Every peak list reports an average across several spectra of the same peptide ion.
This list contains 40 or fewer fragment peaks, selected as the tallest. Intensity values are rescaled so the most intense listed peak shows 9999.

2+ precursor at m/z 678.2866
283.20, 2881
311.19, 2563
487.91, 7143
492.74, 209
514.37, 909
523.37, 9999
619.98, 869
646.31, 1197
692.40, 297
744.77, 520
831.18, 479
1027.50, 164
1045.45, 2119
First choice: FYAPWC[Carbamidomethyl]SHC[Carbamidomethyl]K (prob. 0.60)
Matched peaks:
a2: 283.20
b2: 311.19
y7^2: 487.91
y8-H2O^2 or y4-NH3: 514.37
y8^2: 523.37
y8-H2O: 1027.50
y8: 1045.45

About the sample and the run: Organism: Plasmodium falciparum. The method of fragmentation was CID. The fragment scans are low resolution (about ±0.5 m/z).